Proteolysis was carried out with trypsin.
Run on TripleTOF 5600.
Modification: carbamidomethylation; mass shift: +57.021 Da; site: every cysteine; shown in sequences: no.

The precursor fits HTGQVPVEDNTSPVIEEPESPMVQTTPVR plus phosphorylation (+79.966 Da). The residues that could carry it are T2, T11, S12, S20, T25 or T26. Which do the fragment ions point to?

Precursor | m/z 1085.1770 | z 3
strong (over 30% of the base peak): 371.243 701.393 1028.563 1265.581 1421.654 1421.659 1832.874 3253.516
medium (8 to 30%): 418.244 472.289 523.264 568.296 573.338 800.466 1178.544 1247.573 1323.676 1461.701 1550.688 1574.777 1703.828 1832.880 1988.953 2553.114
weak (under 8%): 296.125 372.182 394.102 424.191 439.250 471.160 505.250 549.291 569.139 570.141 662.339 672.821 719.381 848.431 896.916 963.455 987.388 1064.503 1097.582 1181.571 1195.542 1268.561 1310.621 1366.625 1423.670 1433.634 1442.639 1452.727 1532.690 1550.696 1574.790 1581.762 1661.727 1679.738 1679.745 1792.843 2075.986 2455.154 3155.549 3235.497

Putting the modification on S20 matches y5 at 573.338, y6 at 701.393 and y9 at 1028.563; putting it on T25 does not. Ion(s) y5 at 573.338, y6 at 701.393 and y9 at 1028.563: match for S20, no match for T26. With the modification on S20 there is a fit to b12 at 1265.581, y12 at 1421.654 and b17 at 1832.874; with it on S12 there is not. The location is S20: HTGQVPVEDNTSPVIEEPES(ph)PMVQTTPVR.

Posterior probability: 99%
Matched peaks: y3 (371.243), y4 (472.289), y5 (573.338), y6 (701.393), y7 (800.466), y9 (1028.563), y10 (1195.542), y12 (1421.654), y13 (1550.696), y14 (1679.738), y15 (1792.843), y15++ (896.916), y17 (1988.953), y18 (2075.986), b4 (424.191), b5 (523.264), b7 (719.381), b8 (848.431), b9 (963.455), b11 (1178.544), b12 (1265.581), b14 (1461.701), b15 (1574.777), b16 (1703.828), b17 (1832.874), b23 (2553.114), y10-H3PO4 (1097.582), y10-H3PO4++ (549.291), y12-H3PO4 (1323.676), y12-H3PO4++ (662.339), y13-H3PO4 (1452.727), y13-H2O (1532.690), y14-H3PO4 (1581.762), y14-H2O (1661.727), b5-H2O (505.250), b12-H2O (1247.573), b13-H2O++ (672.821), b20-H3PO4++ (1064.503), b23-H3PO4 (2455.154), b23-NH3++ (1268.561), b26-NH3++ (1433.634), prec (3253.516), internal PES(ph) (394.102), internal PVIEE (568.296)